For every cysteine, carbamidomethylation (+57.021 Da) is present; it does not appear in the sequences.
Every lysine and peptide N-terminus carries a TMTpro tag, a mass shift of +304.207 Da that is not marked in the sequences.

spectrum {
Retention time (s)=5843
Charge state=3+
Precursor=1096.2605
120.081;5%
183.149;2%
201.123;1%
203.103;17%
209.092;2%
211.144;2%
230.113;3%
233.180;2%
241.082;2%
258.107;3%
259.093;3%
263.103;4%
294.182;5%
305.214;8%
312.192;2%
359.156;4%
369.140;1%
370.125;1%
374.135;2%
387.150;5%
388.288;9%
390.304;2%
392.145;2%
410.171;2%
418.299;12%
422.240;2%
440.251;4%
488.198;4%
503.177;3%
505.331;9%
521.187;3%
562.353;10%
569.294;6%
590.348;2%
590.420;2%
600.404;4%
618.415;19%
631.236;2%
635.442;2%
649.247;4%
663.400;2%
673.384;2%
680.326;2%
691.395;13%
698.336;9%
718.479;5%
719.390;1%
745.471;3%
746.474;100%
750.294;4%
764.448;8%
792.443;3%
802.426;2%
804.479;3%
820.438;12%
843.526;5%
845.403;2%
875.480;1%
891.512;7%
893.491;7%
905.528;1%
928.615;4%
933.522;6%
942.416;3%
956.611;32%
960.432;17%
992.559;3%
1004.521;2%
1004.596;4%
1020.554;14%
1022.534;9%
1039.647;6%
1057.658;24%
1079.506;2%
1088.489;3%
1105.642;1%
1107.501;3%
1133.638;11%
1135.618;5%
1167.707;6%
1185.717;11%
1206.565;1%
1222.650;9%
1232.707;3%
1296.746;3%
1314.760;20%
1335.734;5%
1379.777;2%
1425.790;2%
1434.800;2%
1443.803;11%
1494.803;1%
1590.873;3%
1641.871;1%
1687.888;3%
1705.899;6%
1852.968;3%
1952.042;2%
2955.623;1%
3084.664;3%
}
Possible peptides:
* LSIQPLTQEEFDFVLSLEEKEPS, very high, 99%
Molecular formula: C137[13C]14H238N28[15N]4O48 | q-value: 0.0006 | Order taken from the database: P22-S23
Identified fragments: 746.474 -> b4, 956.611 -> b6, 1057.658 -> b7, 1314.760 -> b9, 618.415 -> b3, 203.103 -> y2, 691.395 -> int(EEK), 820.438 -> int(EEKE), 418.299 -> b1, 1185.717 -> b8, 1443.803 -> b10, 562.353 -> int(EK), 1222.650 -> y8, 698.336 -> int(PLTQEE), 1022.534 -> y6, 505.331 -> b2, 305.214 -> tag ion, 764.448 -> y4, 893.491 -> y5, 1705.899 -> b12, 569.294 -> int(PLTQE), 1167.707 -> b8-H2O, 1039.647 -> b7-H2O, 843.526 -> b5, 294.182 -> int(PLT-H2O), 1335.734 -> y9, 120.081 -> immonium F, 1135.618 -> y7, 718.479 -> a4, 387.150 -> int(QEE), 488.198 -> int(TQEE), 600.404 -> b3-H2O, 928.615 -> a6, 359.156 -> int(TQE), 440.251 -> int(QPLT), 263.103 -> int(FD), 258.107 -> int(QE), 1852.968 -> b13, 1687.888 -> b12-H2O, 1590.873 -> b11, 521.187 -> int(EEFD), 1296.746 -> b9-H2O, 230.113 -> int(TQ), 804.479 -> int(LEEK), 259.093 -> int(EE), 3084.664 -> b21, 312.192 -> int(PLT), 590.420 -> a3, 1425.790 -> b10-H2O, 1004.521 -> y6-H2O, 183.149 -> int(PL-CO), 673.384 -> int(EEK-H2O), 392.145 -> int(EFD), 241.082 -> int(EE-H2O), 1952.042 -> b14, 410.171 -> int(FDF), 390.304 -> a1, 211.144 -> int(PL), 374.135 -> int(EFD-H2O), 1434.800 -> y10, 875.480 -> y5-H2O, 2955.623 -> b20, 369.140 -> int(QEE-H2O), 201.123 -> int(SI)

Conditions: Experimental condition: organism: Homo sapiens; strain: H1299; material: cells. Proteolysis: trypsin. The instrument was Q Exactive HF-X.